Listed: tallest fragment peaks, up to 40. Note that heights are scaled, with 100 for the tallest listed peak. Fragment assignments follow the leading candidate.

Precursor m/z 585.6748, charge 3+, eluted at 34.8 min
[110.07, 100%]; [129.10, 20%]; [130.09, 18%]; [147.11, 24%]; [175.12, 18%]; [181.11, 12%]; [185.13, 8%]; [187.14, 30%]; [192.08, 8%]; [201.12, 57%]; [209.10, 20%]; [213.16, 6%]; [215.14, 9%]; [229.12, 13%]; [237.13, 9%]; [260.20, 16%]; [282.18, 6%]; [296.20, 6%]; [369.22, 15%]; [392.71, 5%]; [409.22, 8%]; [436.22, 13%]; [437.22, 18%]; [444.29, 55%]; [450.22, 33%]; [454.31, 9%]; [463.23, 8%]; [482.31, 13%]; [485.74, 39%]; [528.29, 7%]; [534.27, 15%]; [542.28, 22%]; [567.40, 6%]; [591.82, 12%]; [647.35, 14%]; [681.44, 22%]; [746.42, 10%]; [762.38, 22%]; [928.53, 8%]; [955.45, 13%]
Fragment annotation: 147.11 -> y1, 260.20 -> y2, 187.14 -> y3++, 229.12 -> b2, 437.22 -> b4, 534.27 -> b5, 647.35 -> b6, 762.38 -> b7, 450.22 -> b8++, 485.74 -> b9++, 542.28 -> b10++, 591.82 -> b11++, 129.10 -> y1-H2O, 130.09 -> y1-NH3, 201.12 -> a2, 409.22 -> a4, 181.11 -> internal-AH-CO, 185.13 -> internal-IA, 209.10 -> internal-AH, 213.16 -> internal-LV, 215.14 -> internal-TL, 463.23 -> internal-HPLD, 110.07 -> Imm-H
Proposed sequence: DIAHPLDHALVVTLLK - confident, 99%
Formula: C81H135N21O22
Theoretical neutral mass: 1754.0091 Da
Precursor error: -3.7 ppm
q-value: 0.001
Measured neutral mass: 1754.003 Da
Residues whose order the peaks leave open: D1-I2, A3-H4, V12-T13

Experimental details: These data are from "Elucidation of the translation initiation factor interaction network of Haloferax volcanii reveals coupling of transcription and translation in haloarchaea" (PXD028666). Sample species: Haloferax volcanii. Experimental condition: material: cytoplasmic extract, nickel affinity eluate; extract: His6-tag co-affinity isolation, tryptic digest. Protease for the digest: trypsin. Instrument = LTQ Orbitrap Velos; fragmentation = HCD.